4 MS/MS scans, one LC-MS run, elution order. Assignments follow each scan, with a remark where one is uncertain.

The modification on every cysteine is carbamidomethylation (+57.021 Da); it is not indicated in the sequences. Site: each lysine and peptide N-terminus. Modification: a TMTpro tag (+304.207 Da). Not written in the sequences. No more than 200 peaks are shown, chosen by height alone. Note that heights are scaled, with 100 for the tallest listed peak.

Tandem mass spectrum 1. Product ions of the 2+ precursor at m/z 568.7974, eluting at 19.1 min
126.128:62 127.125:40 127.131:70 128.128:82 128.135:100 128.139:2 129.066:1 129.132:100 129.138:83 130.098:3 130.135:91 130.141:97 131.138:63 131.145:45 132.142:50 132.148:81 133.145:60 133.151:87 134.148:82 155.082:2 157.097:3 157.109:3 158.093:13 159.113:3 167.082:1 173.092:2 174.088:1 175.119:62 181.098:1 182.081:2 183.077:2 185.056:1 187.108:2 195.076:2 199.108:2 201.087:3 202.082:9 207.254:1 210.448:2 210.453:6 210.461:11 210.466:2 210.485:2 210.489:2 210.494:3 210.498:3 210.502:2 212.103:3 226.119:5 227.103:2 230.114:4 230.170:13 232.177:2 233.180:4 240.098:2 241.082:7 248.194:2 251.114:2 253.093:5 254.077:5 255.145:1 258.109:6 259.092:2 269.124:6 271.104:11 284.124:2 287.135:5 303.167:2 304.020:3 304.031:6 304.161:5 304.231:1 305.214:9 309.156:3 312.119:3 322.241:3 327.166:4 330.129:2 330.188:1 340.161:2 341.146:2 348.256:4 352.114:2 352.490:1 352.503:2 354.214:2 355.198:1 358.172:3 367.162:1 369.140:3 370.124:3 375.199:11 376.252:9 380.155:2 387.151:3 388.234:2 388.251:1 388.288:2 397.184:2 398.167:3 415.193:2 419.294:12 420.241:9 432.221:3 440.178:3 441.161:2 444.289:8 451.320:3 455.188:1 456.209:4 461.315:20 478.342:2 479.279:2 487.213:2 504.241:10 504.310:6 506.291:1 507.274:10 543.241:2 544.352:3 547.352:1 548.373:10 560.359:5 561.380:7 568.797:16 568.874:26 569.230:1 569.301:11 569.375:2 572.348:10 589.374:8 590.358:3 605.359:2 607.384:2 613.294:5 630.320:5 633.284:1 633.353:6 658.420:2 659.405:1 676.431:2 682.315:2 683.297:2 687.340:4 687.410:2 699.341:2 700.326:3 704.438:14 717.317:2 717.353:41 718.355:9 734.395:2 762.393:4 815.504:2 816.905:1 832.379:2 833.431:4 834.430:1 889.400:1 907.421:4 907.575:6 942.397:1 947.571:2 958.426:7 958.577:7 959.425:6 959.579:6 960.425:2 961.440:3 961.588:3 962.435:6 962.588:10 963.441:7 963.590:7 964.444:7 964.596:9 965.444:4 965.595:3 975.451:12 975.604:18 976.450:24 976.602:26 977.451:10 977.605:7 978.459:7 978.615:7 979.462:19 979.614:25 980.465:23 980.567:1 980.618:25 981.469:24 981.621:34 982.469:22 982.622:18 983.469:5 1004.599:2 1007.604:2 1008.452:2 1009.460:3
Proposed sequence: AQEEAER
Assignment confidence: 75%
Could also be: none
Fragment assignments: 126.128: reporter | 127.125: reporter | 127.131: reporter | 128.128: reporter | 128.135: reporter | 128.139: reporter | 129.132: reporter | 129.138: reporter | 130.135: reporter | 130.141: reporter | 131.138: reporter | 131.145: reporter | 132.142: reporter | 132.148: reporter | 133.145: reporter | 133.151: reporter | 134.148: reporter | 157.109: y1-H2O | 158.093: y1-NH3 | 175.119: y1 | 287.135: y2-NH3 | 304.161: y2 | 305.214: intact tag | 348.256: a1 | 358.172: y3-NH3 | 375.199: y3 | 376.252: b1 | 487.213: y4-NH3 | 504.241: y4 | 504.310: b2 | 568.797: precursor 2+ | 569.301: precursor 2+ M+1 | 605.359: a3 | 633.284: y5 | 633.353: b3 | 762.393: b4 | 833.431: b5 | 834.430: b5 M+1

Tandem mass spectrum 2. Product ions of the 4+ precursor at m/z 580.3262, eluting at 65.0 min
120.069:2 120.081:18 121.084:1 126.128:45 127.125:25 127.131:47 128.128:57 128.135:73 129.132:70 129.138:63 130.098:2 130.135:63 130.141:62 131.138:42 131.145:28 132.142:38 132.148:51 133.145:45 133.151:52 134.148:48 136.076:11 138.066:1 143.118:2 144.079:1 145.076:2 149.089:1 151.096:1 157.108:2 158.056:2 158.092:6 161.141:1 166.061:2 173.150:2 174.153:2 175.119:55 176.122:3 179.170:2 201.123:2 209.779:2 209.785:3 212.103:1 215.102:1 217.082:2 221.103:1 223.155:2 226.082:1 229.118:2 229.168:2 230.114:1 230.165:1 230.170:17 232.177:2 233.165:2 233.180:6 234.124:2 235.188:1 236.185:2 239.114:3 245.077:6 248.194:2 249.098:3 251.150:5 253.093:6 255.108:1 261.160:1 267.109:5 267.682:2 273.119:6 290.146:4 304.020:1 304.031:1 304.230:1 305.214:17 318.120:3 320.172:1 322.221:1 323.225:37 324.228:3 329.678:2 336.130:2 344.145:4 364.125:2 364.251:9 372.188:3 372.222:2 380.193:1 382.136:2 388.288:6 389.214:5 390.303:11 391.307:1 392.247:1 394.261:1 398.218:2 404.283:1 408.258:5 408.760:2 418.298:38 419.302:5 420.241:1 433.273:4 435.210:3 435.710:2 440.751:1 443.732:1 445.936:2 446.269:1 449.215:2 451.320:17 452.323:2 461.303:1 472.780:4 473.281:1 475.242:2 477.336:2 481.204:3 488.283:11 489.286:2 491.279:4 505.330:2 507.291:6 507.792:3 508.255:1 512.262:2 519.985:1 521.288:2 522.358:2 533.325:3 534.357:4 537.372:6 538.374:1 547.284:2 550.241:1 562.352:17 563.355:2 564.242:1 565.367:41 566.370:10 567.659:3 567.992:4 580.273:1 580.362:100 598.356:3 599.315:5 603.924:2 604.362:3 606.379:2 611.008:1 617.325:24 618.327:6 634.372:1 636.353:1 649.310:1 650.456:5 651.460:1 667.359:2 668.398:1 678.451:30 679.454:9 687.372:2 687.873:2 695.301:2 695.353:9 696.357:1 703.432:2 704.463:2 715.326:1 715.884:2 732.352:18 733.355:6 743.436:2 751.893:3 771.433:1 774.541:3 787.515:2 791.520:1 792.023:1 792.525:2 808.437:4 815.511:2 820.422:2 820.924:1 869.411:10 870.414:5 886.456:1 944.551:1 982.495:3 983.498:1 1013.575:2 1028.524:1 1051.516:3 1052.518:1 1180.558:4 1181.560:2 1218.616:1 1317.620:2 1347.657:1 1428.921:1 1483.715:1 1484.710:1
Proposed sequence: unknown

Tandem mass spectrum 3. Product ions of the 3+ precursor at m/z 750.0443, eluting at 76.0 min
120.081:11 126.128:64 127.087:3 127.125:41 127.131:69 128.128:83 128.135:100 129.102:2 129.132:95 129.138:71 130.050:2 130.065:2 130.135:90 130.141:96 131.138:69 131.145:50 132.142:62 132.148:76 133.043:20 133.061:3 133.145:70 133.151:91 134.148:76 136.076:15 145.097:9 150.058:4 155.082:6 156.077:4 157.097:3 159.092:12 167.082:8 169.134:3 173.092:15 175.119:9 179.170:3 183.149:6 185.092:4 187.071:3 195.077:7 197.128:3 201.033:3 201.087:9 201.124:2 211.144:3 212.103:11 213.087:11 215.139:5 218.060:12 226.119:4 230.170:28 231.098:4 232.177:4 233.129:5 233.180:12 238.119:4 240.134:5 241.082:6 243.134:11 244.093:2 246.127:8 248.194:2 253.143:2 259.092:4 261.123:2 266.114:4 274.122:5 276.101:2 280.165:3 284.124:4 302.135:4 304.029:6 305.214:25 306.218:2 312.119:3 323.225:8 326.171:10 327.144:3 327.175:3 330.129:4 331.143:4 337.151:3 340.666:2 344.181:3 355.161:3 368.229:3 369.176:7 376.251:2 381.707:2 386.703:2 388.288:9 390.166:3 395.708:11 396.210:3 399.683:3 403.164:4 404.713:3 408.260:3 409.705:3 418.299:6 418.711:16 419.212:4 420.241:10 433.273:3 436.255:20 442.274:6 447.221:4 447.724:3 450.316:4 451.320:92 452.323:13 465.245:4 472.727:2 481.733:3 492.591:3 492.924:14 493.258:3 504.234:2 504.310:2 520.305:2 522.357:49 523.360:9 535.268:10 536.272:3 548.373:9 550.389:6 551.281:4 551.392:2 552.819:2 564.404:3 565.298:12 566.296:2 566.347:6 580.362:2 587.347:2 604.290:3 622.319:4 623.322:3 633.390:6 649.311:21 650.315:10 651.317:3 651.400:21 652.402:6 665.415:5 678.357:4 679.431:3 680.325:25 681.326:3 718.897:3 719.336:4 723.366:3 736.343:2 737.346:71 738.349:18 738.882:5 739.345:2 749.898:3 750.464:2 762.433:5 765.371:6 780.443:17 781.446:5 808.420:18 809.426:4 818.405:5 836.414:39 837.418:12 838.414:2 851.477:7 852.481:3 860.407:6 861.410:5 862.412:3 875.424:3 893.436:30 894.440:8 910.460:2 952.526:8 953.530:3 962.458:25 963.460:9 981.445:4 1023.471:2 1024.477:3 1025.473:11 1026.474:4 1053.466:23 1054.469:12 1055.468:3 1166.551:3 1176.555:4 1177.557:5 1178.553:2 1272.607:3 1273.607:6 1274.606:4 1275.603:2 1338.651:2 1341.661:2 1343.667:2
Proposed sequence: unassigned

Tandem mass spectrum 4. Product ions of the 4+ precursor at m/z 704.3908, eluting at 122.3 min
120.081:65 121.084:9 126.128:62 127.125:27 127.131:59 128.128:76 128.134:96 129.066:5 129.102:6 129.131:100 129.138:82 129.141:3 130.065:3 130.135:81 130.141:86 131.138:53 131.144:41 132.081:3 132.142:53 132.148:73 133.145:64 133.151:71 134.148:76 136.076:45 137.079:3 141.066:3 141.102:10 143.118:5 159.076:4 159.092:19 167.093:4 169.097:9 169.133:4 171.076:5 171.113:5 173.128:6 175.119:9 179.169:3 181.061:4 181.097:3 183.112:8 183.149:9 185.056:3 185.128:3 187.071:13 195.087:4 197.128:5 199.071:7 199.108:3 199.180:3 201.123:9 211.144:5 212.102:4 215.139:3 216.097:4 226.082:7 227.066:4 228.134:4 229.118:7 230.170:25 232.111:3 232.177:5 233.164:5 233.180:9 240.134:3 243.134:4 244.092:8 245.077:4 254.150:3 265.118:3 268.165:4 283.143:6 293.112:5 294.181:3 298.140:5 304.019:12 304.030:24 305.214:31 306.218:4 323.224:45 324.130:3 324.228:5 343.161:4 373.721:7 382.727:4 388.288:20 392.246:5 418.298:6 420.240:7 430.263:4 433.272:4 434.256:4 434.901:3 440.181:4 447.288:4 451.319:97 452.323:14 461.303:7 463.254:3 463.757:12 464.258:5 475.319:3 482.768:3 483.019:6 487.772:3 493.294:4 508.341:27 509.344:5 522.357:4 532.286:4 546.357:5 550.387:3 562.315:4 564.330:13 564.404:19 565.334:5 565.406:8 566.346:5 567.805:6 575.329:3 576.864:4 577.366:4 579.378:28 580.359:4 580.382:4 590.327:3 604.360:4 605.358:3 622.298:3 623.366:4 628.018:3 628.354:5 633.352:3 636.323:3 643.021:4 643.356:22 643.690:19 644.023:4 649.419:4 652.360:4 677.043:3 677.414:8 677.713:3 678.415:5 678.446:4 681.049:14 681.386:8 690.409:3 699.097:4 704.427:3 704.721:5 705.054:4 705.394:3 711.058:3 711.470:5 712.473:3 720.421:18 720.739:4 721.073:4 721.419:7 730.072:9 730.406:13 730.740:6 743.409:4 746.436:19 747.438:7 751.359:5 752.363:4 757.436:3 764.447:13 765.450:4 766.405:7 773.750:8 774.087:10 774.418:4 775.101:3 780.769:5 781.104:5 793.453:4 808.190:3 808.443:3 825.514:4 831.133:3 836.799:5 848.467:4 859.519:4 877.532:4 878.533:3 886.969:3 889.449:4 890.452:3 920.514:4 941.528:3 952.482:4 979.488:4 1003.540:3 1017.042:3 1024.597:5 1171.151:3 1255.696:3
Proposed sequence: no confident match

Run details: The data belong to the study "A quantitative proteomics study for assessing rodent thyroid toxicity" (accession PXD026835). Derived from Rattus norvegicus. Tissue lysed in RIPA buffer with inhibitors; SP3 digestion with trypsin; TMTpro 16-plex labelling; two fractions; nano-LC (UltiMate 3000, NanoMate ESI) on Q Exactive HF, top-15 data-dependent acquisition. Proteins were digested with trypsin. Setup: Q Exactive HF, HCD.